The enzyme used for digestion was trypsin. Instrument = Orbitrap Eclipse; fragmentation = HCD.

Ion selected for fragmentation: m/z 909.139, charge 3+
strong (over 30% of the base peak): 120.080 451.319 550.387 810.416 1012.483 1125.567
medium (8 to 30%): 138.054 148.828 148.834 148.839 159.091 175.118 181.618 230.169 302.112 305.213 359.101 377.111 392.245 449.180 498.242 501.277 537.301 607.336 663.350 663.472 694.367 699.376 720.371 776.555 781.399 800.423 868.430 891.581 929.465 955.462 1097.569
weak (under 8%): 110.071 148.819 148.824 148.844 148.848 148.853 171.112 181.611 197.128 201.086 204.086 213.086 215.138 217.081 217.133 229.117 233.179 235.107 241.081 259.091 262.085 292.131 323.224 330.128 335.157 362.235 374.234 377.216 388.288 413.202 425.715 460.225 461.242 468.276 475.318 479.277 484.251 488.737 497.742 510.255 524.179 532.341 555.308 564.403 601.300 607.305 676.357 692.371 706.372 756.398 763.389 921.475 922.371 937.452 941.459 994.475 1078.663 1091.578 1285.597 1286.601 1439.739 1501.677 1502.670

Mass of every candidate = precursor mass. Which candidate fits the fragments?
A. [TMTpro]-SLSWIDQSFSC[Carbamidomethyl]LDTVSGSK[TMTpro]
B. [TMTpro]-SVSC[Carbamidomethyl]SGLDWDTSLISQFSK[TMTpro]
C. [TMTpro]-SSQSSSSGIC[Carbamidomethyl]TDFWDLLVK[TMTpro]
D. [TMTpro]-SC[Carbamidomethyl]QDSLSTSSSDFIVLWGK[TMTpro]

Result: C, [TMTpro]-SSQSSSSGIC[Carbamidomethyl]TDFWDLLVK[TMTpro].

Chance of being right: 99%
Peak annotations:
120.080: immonium F
159.091: immonium W
171.112: GI internal
217.081: TD internal
229.117: DL internal
262.085: C[Carbamidomethyl]T internal
302.112: WD internal
305.213: cleaved tag
359.101: C[Carbamidomethyl]TD-H2O internal
377.111: C[Carbamidomethyl]TD internal
392.245: b1
449.180: DFW internal
451.319: y1
479.277: b2
524.179: C[Carbamidomethyl]TDF internal
550.387: y2
607.336: b3
663.472: y3
676.357: b4-H2O
694.367: b4
763.389: b5-H2O
776.555: y4
781.399: b5
868.430: b6
891.581: y5
937.452: b7-H2O
955.462: b7
994.475: b8-H2O
1012.483: b8
1097.569: a9
1125.567: b9
1285.597: b10
1286.601: b10 M+1
1501.677: b12
1502.670: b12 M+1